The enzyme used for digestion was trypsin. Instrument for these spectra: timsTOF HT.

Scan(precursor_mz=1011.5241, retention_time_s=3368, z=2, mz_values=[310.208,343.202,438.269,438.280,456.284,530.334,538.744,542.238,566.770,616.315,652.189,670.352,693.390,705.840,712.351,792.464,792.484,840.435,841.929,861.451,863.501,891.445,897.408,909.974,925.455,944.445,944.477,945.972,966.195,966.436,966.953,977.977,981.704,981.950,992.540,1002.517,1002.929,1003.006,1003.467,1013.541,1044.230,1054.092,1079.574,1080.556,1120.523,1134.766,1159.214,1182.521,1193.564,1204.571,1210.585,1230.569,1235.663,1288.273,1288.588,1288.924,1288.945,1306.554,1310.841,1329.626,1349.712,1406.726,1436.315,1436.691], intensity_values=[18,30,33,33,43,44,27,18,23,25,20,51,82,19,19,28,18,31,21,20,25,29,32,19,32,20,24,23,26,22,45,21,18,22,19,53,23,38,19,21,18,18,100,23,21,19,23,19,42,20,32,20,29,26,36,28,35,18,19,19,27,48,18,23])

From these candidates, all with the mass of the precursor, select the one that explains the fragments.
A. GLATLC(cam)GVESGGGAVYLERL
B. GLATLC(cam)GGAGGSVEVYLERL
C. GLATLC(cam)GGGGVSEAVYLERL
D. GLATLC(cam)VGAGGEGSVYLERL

Choice C (GLATLC(cam)GGGGVSEAVYLERL). A count of matched b and y ions gives 13 for A, 12 for B, 16 for C and 11 for D.

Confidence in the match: 99%
Fragment annotation:
1079.574	y9
693.390	y5
1002.517	prec-H2O^2
1406.726	y14
530.334	y4
456.284	b5
1003.006	prec-NH3^2
438.269	b5-H2O
925.455	b11-H2O
840.435	y16^2
343.202	b4
1235.663	y11
792.464	y6
1349.712	y13
616.315	b6
863.501	y7
945.972	b19^2
1230.569	b14
992.540	y8
1329.626	b15
712.351	b8-H2O